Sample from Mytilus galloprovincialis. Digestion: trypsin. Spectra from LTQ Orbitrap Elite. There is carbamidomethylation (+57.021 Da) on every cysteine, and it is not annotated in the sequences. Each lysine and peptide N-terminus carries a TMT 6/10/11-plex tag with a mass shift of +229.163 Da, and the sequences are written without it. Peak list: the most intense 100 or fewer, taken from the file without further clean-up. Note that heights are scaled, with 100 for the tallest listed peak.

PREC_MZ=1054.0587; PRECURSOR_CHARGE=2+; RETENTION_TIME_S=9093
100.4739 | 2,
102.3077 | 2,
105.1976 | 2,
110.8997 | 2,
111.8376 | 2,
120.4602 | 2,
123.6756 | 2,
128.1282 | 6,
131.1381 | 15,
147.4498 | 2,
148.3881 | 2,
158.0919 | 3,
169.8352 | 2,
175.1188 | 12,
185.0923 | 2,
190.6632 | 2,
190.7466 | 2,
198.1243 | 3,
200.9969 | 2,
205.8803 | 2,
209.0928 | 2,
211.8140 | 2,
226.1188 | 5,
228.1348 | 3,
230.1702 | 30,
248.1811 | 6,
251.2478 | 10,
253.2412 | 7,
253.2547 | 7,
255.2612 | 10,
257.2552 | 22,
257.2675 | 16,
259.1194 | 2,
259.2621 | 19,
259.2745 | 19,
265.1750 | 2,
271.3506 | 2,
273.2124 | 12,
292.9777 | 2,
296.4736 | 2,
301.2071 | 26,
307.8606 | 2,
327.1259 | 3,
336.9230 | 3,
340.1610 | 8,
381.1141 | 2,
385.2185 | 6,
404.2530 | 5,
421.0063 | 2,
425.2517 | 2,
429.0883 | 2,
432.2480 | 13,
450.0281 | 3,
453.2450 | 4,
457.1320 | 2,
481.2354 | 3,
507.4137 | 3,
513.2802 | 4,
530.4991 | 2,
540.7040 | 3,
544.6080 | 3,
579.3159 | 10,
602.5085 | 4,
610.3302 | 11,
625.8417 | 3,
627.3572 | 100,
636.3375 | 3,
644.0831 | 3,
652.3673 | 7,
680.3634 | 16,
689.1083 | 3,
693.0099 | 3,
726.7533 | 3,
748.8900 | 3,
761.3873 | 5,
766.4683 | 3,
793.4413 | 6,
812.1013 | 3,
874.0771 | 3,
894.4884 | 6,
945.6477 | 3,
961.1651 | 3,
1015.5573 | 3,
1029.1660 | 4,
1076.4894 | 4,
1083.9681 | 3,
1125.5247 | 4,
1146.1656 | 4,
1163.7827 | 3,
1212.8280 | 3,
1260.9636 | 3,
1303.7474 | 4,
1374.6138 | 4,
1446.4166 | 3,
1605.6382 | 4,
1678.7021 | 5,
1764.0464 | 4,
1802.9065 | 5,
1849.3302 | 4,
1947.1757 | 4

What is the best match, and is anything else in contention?
AMFTITTAEIGDPQNLR
Confidence: 99%

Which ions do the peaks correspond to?
reporter ion 128.1282 | reporter ion 131.1381 | y1-17 158.0919 | y1 175.1188 | intact tag 230.1702 | a1 273.2124 | b1 301.2071 | internal-PQN 340.1610 | y3-17 385.2185 | a2 404.2530 | b2 432.2480 | internal-PQNL 453.2450 | y4-17 513.2802 | b3 579.3159 | y5-17 610.3302 | y5 627.3572 | a4 652.3673 | b4 680.3634 | b5 793.4413 | b6 894.4884

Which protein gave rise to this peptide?
Uncharacterized protein (MGAL_10B037682, A0A8B6CUW7), residues 5 to 21.

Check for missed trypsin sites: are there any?
Missed sites: 0.

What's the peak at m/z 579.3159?
The peak at m/z 579.3159 comes from b3, that is, the first 3 residues (AMF), charge 1+.